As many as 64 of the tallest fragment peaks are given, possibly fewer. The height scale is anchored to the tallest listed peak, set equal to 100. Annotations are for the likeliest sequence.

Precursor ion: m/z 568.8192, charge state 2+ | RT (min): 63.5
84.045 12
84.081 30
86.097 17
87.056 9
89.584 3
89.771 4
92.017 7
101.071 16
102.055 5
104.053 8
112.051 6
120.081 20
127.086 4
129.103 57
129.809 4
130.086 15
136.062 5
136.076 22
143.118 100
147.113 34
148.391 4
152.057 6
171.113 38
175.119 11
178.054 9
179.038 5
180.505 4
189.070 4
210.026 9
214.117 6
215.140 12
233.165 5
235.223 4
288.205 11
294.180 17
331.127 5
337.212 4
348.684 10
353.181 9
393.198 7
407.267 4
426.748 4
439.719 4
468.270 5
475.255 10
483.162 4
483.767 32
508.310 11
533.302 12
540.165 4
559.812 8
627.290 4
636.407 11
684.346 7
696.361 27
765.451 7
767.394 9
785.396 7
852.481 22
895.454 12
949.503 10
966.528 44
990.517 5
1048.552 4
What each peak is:
- 147.113: y1
- 294.180: y2
- 407.267: y3
- 508.310: y4
- 636.407: y5
- 765.451: y6
- 852.481: y7
- 426.748: y7++
- 966.528: y8
- 483.767: y8++
- 533.302: y9++
- 171.113: b2
- 990.517: b9
- 129.103: y1-H2O
- 130.086: y1-NH3
- 949.503: y8-NH3
- 475.255: y8-NH3++
- 1048.552: y9-NH3
- 143.118: a2
- 559.812: parent-H2O++
- 214.117: internal-VN
- 215.140: internal-TL
- 331.127: internal-NSE
- 84.045: imm. E-H2O
- 84.081: imm. K-NH3
- 86.097: imm. L/I
- 87.056: imm. N
- 102.055: imm. E
- 120.081: imm. F
First choice: AVNSEKTLFK (prob. 99%)
Elemental formula: C51H85N13O16; Calculated monoisotopic mass: 1135.6237 Da; Precursor mass error: +0.1 ppm; Explained intensity: 68%; Bond coverage: 9 of 9; Precursor neutral mass: 1135.624 Da; Order taken from the database: none

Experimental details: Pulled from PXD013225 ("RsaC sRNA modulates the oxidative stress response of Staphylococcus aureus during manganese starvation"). The specimen is from Staphylococcus aureus. Sample details: material: cytoplasmic proteins; method: label-free nanoLC-MS/MS. For digestion, trypsin was used.